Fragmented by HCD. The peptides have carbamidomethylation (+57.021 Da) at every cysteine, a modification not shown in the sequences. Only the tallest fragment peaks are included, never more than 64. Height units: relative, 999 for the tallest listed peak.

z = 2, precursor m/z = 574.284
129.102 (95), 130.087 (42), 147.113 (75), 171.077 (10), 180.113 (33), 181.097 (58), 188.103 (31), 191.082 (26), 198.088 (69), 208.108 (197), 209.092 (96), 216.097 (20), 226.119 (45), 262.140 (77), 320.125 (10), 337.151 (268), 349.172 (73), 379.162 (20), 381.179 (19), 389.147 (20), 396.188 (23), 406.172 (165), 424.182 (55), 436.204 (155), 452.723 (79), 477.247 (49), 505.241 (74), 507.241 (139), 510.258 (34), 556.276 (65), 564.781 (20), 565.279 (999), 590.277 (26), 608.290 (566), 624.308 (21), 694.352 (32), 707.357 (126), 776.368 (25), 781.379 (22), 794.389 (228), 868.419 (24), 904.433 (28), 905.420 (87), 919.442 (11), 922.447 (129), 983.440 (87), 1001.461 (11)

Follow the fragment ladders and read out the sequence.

For precursor m/z 574.284 and charge 2+: neutral mass 1146.553 Da.

Take water plus a proton (19.018) as the start and read the y series from the C-terminus:
y1 147.113: +128.095 = K
y2 262.140: +115.027 = D
y3 349.172: +87.032 = S
y4 436.204: +87.032 = S
y5 507.241: +71.037 = A
y6 608.290: +101.049 = T
y7 707.357: +99.067 = V
y8 794.389: +87.032 = S
y9 922.447: +128.058 = Q
The last y ion falls 225.11 short of MH+, which corresponds to possibly P + Q

From a start of one proton (1.007), the b ions read from the N-terminal end:
b2 226.119: +225.112 = possibly P + Q
b(n) 1001.461: +775.342 = a stretch that the mass alone does not identify
Last b ion to MH+ minus water: 128.09 = K

Reading, N- to C-terminus: <gap 225.112>QSVTASSDK (unresolved stretches are given as masses).

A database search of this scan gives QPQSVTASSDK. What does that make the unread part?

The gap of 225.112 is QP, calculated 225.111.
Peptide mass: 1146.552 Da (calculated).

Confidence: 99%
Peak assignments: 565.279 (precursor-H2O++); 608.290 (y6); 337.151 (b3-NH3); 794.389 (y8); 208.108 (b2-H2O); 436.204 (y4); 507.241 (y5); 922.447 (y9); 707.357 (y7); 209.092 (b2-NH3); 129.102 (y1-H2O); 983.440 (b10-H2O); 905.420 (y9-NH3); 452.723 (y9-H2O++); 262.140 (y2); 147.113 (y1); 349.172 (y3); 198.088 (QS-H2O internal); 424.182 (b4-NH3); 226.119 (b2); 130.087 (y1-NH3); 510.258 (y10++); 694.352 (b7-H2O); 188.103 (QS-CO internal); 904.433 (y9-H2O); 590.277 (y6-H2O); 868.419 (b9-H2O); 781.379 (b8-H2O); 216.097 (QS internal); 1001.461 (b10)